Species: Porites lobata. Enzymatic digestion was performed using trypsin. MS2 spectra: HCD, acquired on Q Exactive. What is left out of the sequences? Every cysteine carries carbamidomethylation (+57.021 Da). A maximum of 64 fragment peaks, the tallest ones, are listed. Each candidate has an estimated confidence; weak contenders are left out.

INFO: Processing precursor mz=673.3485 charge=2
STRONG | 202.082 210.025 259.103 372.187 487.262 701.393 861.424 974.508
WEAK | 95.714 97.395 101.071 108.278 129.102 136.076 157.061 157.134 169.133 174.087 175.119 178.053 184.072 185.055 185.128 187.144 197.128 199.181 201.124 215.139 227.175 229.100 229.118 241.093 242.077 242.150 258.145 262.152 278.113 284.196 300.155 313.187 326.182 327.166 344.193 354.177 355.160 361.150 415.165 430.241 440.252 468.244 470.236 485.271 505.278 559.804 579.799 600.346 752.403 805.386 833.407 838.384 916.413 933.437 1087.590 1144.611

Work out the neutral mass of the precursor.
It is 1344.682 Da, since (m/z − 1.00728) × 2 gives that value.

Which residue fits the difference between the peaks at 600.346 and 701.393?
The step is 101.047; threonine (T) has residue mass 101.048 and matches it.

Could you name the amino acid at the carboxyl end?
Arginine, symbol R.

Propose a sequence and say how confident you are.
NSGLICTLGPASR
Conf.: near certain, 99%
Close rivals: none

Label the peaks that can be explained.
175.119 [y1], 262.152 [y2], 430.241 [y4], 487.262 [y5], 600.346 [y6], 701.393 [y7], 861.424 [y8], 974.508 [y9], 1087.590 [y10], 1144.611 [y11], 202.082 [b2], 259.103 [b3], 372.187 [b4], 485.271 [b5], 470.236 [y5-NH3], 184.072 [b2-H2O], 185.055 [b2-NH3], 241.093 [b3-H2O], 242.077 [b3-NH3], 354.177 [b4-H2O], 355.160 [b4-NH3], 468.244 [b5-NH3], 174.087 [a2], 344.193 [a4], 187.144 [int(TL-CO)], 197.128 [int(TL-H2O)], 199.181 [int(LI-CO)], 215.139 [int(TL)], 227.175 [int(LI)], 258.145 [int(SGL)], 284.196 [int(GLI)]